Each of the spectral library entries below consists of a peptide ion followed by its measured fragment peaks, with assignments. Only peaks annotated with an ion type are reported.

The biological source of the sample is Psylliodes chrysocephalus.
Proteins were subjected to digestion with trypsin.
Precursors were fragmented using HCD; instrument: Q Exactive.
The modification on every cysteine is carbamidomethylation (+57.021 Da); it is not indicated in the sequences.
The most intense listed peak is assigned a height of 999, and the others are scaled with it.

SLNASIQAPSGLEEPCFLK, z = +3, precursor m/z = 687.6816
147.113 217 y1+
157.097 122 int. PS-CO
173.129 999 a2+
185.092 127 int. PS
186.087 139 int. NA
201.124 516 b2+
242.150 232 int. IQ
300.153 174 int. GLE
315.166 211 b3+
329.182 147 int. SIQ
332.678 151 y5++
368.192 162 b4-H2O+
386.202 185 b4+
405.160 140 int. PCF
407.266 140 y3+
455.227 151 b5-H2O+
473.233 109 b5+
484.240 114 int. PSGLE
567.291 120 y4+
568.309 248 b6-H2O+
638.817 532 y11++
664.349 977 y5+
674.335 115 y12++
775.382 146 y6-H2O+
785.414 172 b8+
793.390 302 y6+
922.435 511 y7+
1092.541 290 y9+
1179.570 314 y10+
1276.625 505 y11+
P(correct): 99%